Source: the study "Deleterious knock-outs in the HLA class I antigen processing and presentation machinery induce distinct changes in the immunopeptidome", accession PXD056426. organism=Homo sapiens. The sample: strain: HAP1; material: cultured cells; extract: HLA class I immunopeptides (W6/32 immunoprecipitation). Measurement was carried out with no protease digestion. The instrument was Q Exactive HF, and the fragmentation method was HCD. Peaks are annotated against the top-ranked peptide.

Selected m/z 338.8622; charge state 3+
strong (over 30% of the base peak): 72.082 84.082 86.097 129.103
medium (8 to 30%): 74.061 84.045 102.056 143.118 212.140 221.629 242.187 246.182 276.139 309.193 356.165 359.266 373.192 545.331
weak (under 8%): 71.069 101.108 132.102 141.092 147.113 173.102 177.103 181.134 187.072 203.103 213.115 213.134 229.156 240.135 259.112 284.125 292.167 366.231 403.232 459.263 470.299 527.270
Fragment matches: imm V (72.082) | imm E-H2O (84.045) | imm K-NH3 (84.082) | imm L/I (86.097) | a_1 (101.108) | imm E (102.056) | b_2-CH4SO (212.140) | y_2-NH3 (229.156) | y_2 (246.182) | b_2-NH3 (259.112) | b_2 (276.139) | PGE internal (284.125) | b_3-CH4SO (309.193) | b_3-NH3 (356.165) | y_3 (359.266) | b_3 (373.192) | y_4-H2O (470.299) | b_5 (527.270) | y_5 (545.331)
Match: KM[Oxidation]PPGEIKV (confidence 0.99)
Mods: oxidation on M2
Theoretical neutral mass: 1013.5580 Da
Matched intensity: 57%
Backbone bonds with an ion: 6 of 8
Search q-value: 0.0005